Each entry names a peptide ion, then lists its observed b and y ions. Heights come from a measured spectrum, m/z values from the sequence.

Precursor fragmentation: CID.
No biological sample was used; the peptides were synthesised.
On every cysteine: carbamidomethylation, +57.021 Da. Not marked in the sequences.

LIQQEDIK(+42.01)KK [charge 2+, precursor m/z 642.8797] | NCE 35
m/z 227.175 intensity 15 label b2
m/z 275.208 intensity 13 label y2
m/z 337.216 intensity 2 label y5^2+
m/z 355.234 intensity 23 label b3
m/z 401.737 intensity 2 label y6^2+
m/z 445.313 intensity 31 label y3
m/z 465.766 intensity 6 label y7^2+
m/z 483.293 intensity 13 label b4
m/z 529.796 intensity 100 label y8^2+
m/z 558.397 intensity 78 label y4
m/z 586.338 intensity 57 label y9^2+
m/z 612.335 intensity 15 label b5
m/z 673.424 intensity 56 label y5
m/z 727.362 intensity 31 label b6
m/z 802.467 intensity 58 label y6
m/z 840.446 intensity 12 label b7
m/z 930.525 intensity 85 label y7
m/z 1010.552 intensity 23 label b8
m/z 1058.584 intensity 55 label y8
m/z 1138.647 intensity 6 label b9
m/z 1171.668 intensity 1 label y9

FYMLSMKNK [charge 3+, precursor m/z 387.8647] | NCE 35
m/z 147.113 intensity 2 label y1
m/z 260.649 intensity 2 label y4^2+
m/z 261.156 intensity 1 label y2
m/z 304.165 intensity 1 label y5^2+
m/z 311.139 intensity 11 label b2
m/z 360.707 intensity 9 label y6^2+
m/z 426.228 intensity 100 label y7^2+
m/z 442.180 intensity 1 label b3
m/z 507.759 intensity 40 label y8^2+
m/z 508.241 intensity 31 label b8^2+
m/z 607.323 intensity 6 label y5
m/z 720.407 intensity 2 label y6

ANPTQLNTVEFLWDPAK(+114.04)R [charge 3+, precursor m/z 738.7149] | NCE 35
m/z 283.140 intensity 1 label b3
m/z 293.177 intensity 26 label y4^2+
m/z 350.690 intensity 2 label y5^2+
m/z 384.188 intensity 6 label b4
m/z 417.257 intensity 4 label y2
m/z 443.730 intensity 16 label y6^2+
m/z 488.294 intensity 4 label y3
m/z 500.272 intensity 9 label y7^2+
m/z 512.246 intensity 9 label b5
m/z 573.806 intensity 23 label y8^2+
m/z 585.347 intensity 61 label y4
m/z 625.330 intensity 12 label b6
m/z 638.328 intensity 10 label y9^2+
m/z 687.862 intensity 6 label y10^2+
m/z 700.374 intensity 50 label y5
m/z 795.407 intensity 47 label y12^2+
m/z 840.421 intensity 2 label b8
m/z 851.949 intensity 100 label y13^2+
m/z 886.453 intensity 42 label y6
m/z 915.979 intensity 30 label y14^2+
m/z 939.489 intensity 4 label b9
m/z 966.502 intensity 37 label y15^2+
m/z 999.537 intensity 6 label y7
m/z 1020.513 intensity 3 label b17^2+
m/z 1068.532 intensity 5 label b10
m/z 1072.050 intensity 2 label y17^2+
m/z 1146.605 intensity 2 label y8
m/z 1215.600 intensity 3 label b11
m/z 1275.648 intensity 2 label y9
m/z 1328.684 intensity 2 label b12

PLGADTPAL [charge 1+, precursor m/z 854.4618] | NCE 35
m/z 268.166 intensity 8 label b3
m/z 300.192 intensity 22 label y3
m/z 339.203 intensity 22 label b4
m/z 401.239 intensity 22 label y4
m/z 454.230 intensity 60 label b5
m/z 555.277 intensity 100 label b6
m/z 644.325 intensity 16 label y7
m/z 652.330 intensity 8 label b7
m/z 723.367 intensity 28 label b8
m/z 757.409 intensity 4 label y8

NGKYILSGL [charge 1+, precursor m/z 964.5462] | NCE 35
m/z 300.167 intensity 1 label b3
m/z 389.239 intensity 4 label y4
m/z 463.230 intensity 24 label b4
m/z 502.324 intensity 2 label y5
m/z 576.314 intensity 58 label b5
m/z 665.387 intensity 11 label y6
m/z 689.398 intensity 100 label b6
m/z 776.430 intensity 71 label b7
m/z 793.482 intensity 17 label y7
m/z 833.452 intensity 67 label b8
m/z 850.503 intensity 14 label y8

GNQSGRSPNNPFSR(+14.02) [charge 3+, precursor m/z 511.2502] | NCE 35
m/z 172.072 intensity 9 label b2
m/z 189.135 intensity 6 label y1
m/z 212.121 intensity 4 label y3^2+
m/z 260.648 intensity 18 label y4^2+
m/z 276.167 intensity 5 label y2
m/z 300.130 intensity 13 label b3
m/z 317.669 intensity 9 label y5^2+
m/z 344.162 intensity 1 label b7^2+
m/z 387.162 intensity 14 label b4
m/z 392.688 intensity 9 label b8^2+
m/z 423.235 intensity 24 label y3
m/z 444.184 intensity 12 label b5
m/z 449.710 intensity 9 label b9^2+
m/z 466.733 intensity 10 label y8^2+
m/z 506.731 intensity 10 label b10^2+
m/z 520.288 intensity 44 label y4
m/z 544.783 intensity 4 label y9^2+
m/z 555.258 intensity 3 label b11^2+
m/z 573.294 intensity 87 label y10^2+
m/z 600.285 intensity 7 label b6
m/z 616.810 intensity 100 label y11^2+
m/z 628.792 intensity 9 label b12^2+
m/z 634.331 intensity 12 label y5
m/z 672.308 intensity 17 label b13^2+
m/z 680.839 intensity 51 label y12^2+
m/z 687.317 intensity 6 label b7
m/z 784.370 intensity 2 label b8
m/z 845.426 intensity 1 label y7
m/z 898.413 intensity 3 label b9
m/z 1012.456 intensity 4 label b10

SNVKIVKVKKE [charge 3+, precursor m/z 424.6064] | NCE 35
m/z 148.060 intensity 16 label y1
m/z 202.082 intensity 40 label b2
m/z 202.629 intensity 3 label y3^2+
m/z 252.163 intensity 12 label y4^2+
m/z 271.668 intensity 1 label b5^2+
m/z 276.155 intensity 17 label y2
m/z 301.151 intensity 7 label b3
m/z 316.211 intensity 11 label y5^2+
m/z 321.203 intensity 1 label b6^2+
m/z 365.745 intensity 13 label y6^2+
m/z 385.250 intensity 9 label b7^2+
m/z 404.250 intensity 24 label y3
m/z 429.246 intensity 2 label b4
m/z 434.784 intensity 2 label b8^2+
m/z 486.334 intensity 73 label y8^2+
m/z 498.832 intensity 23 label b9^2+
m/z 503.319 intensity 36 label y4
m/z 535.868 intensity 100 label y9^2+
m/z 542.330 intensity 15 label b5
m/z 562.879 intensity 98 label b10^2+
m/z 592.890 intensity 15 label y10^2+
m/z 631.414 intensity 26 label y5
m/z 641.398 intensity 20 label b6
m/z 730.482 intensity 6 label y6
m/z 769.493 intensity 4 label b7
m/z 843.566 intensity 9 label y7
m/z 868.561 intensity 4 label b8
m/z 996.656 intensity 2 label b9

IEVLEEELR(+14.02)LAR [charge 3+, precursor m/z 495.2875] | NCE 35
m/z 243.134 intensity 16 label b2
m/z 321.724 intensity 2 label y5^2+
m/z 342.202 intensity 4 label b3
m/z 450.767 intensity 3 label y7^2+
m/z 455.286 intensity 1 label b4
m/z 515.288 intensity 9 label y8^2+
m/z 571.830 intensity 23 label y9^2+
m/z 621.364 intensity 100 label y10^2+
m/z 685.886 intensity 14 label y11^2+

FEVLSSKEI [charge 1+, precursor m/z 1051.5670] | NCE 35
m/z 376.187 intensity 9 label b3
m/z 389.239 intensity 6 label y3
m/z 476.271 intensity 8 label y4
m/z 489.271 intensity 7 label b4
m/z 563.304 intensity 15 label y5
m/z 576.303 intensity 6 label b5
m/z 663.335 intensity 9 label b6
m/z 676.388 intensity 12 label y6
m/z 775.456 intensity 17 label y7
m/z 791.430 intensity 18 label b7
m/z 920.472 intensity 100 label b8

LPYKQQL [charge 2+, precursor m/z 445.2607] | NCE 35
m/z 211.144 intensity 5 label b2
m/z 340.192 intensity 3 label y5^2+
m/z 374.207 intensity 1 label b3
m/z 379.713 intensity 9 label b6^2+
m/z 388.719 intensity 100 label y6^2+
m/z 516.314 intensity 3 label y4
m/z 630.361 intensity 3 label b5
m/z 679.377 intensity 19 label y5
m/z 758.420 intensity 3 label b6
m/z 776.430 intensity 9 label y6

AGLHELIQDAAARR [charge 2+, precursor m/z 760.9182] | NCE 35
m/z 242.150 intensity 1 label b3
m/z 331.220 intensity 2 label y2
m/z 367.713 intensity 2 label b7^2+
m/z 379.209 intensity 7 label b4
m/z 394.212 intensity 2 label y7^2+
m/z 402.257 intensity 8 label y3
m/z 431.743 intensity 2 label b8^2+
m/z 473.294 intensity 7 label y4
m/z 489.256 intensity 9 label b9^2+
m/z 507.296 intensity 4 label y9^2+
m/z 508.251 intensity 29 label b5
m/z 544.331 intensity 82 label y5
m/z 560.293 intensity 4 label b11^2+
m/z 571.817 intensity 11 label y10^2+
m/z 595.812 intensity 7 label b12^2+
m/z 621.336 intensity 33 label b6
m/z 640.347 intensity 14 label y11^2+
m/z 659.358 intensity 11 label y6
m/z 673.862 intensity 8 label b13^2+
m/z 696.889 intensity 25 label y12^2+
m/z 725.400 intensity 16 label y13^2+
m/z 734.420 intensity 59 label b7
m/z 862.478 intensity 14 label b8
m/z 900.501 intensity 5 label y8
m/z 977.505 intensity 100 label b9
m/z 1013.585 intensity 11 label y9
m/z 1048.542 intensity 7 label b10
m/z 1119.579 intensity 5 label b11
m/z 1142.628 intensity 8 label y10
m/z 1190.616 intensity 7 label b12
m/z 1279.687 intensity 4 label y11
m/z 1346.718 intensity 25 label b13
m/z 1392.771 intensity 23 label y12

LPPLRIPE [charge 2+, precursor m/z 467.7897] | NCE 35
m/z 211.144 intensity 23 label b2
m/z 245.113 intensity 7 label y2
m/z 358.197 intensity 2 label y3
m/z 362.721 intensity 21 label y6^2+
m/z 394.263 intensity 2 label b7^2+
m/z 411.248 intensity 77 label y7^2+
m/z 421.281 intensity 1 label b4
m/z 514.298 intensity 2 label y4
m/z 577.382 intensity 1 label b5
m/z 627.382 intensity 2 label y5
m/z 690.466 intensity 8 label b6
m/z 724.435 intensity 100 label y6
m/z 821.488 intensity 2 label y7

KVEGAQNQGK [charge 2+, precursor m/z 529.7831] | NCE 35
m/z 228.171 intensity 14 label b2
m/z 243.140 intensity 5 label b5^2+
m/z 307.169 intensity 14 label b6^2+
m/z 357.213 intensity 14 label b3
m/z 364.190 intensity 14 label b7^2+
m/z 414.235 intensity 10 label b4
m/z 428.220 intensity 10 label b8^2+
m/z 446.236 intensity 38 label y4
m/z 456.730 intensity 5 label b9^2+
m/z 465.736 intensity 5 label y9^2+
m/z 574.294 intensity 10 label y5
m/z 613.330 intensity 14 label b6
m/z 702.353 intensity 57 label y7
m/z 727.373 intensity 5 label b7
m/z 831.396 intensity 95 label y8
m/z 855.432 intensity 19 label b8
m/z 912.453 intensity 24 label b9
m/z 930.464 intensity 100 label y9